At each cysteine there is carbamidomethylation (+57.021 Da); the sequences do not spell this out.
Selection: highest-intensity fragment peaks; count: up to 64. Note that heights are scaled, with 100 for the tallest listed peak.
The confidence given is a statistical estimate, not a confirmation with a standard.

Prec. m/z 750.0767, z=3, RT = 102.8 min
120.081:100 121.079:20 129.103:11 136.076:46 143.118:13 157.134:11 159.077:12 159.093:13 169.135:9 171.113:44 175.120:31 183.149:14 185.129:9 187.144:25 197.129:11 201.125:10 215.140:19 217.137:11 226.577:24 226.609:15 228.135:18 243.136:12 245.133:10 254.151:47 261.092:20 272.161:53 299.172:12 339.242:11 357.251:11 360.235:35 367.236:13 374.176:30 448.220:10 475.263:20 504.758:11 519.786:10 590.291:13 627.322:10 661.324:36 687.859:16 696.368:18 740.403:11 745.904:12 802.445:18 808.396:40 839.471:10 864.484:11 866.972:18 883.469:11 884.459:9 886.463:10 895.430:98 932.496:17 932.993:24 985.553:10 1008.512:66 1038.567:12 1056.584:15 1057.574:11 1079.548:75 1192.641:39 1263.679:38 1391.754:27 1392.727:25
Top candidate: IGTLMELVQALALSFADDGKR, probability 0.99
Modifications: none
Elemental formula: C99H166N26O31S
Mass error: +6.7 ppm
From protein: Adenylate kinase 5, chloroplastic (At5g35170, Q8VYL1)
Species: Arabidopsis thaliana
Order not fixed by the main ion series: I1-G2, G19-K20
Identified fragments:
120.081 100 Imm-F
121.079 20 ?
129.103 11 ?
136.076 46 ?
143.118 13 a2
157.134 11 int. AL-CO
159.077 12 int. GT
159.093 13 ?
169.135 9 ?
171.113 44 b2
175.120 31 y1
183.149 14 ?
185.129 9 int. AL
187.144 25 int. TL-CO
197.129 11 int. TL-H2O
201.125 10 int. LS
215.140 19 int. TL
217.137 11 int. LM-CO
226.577 24 ?
226.609 15 ?
228.135 18 int. VQ
243.136 12 int. EL
245.133 10 int. LM
254.151 47 b3-H2O
261.092 20 int. ME
272.161 53 b3
299.172 12 int. VQA
339.242 11 ?
357.251 11 ?
360.235 35 y3
367.236 13 b4-H2O
374.176 30 int. LME
448.220 10 y8++
475.263 20 y4
504.758 11 y9++
519.786 10 ?
590.291 13 y5
627.322 10 b6-H2O
661.324 36 y6
687.859 16 y13-NH3++
696.368 18 y13++
740.403 11 b7-H2O
745.904 12 y14++
802.445 18 y15++
808.396 40 y7
839.471 10 b8-H2O
864.484 11 ?
866.972 18 y16++
883.469 11 ?
884.459 9 ?
886.463 10 ?
895.430 98 y8
932.496 17 y17++
932.993 24 y17++ iso1
985.553 10 b9
1008.512 66 y9
1038.567 12 b10-H2O
1056.584 15 b10
1057.574 11 ?
1079.548 75 y10
1192.641 39 y11
1263.679 38 y12
1391.754 27 y13
1392.727 25 ?

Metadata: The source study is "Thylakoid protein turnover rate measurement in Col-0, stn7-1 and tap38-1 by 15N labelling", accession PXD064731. Species of origin: Arabidopsis thaliana. The proteins had been digested by trypsin. Data were collected with HCD fragmentation on Orbitrap Exploris 240.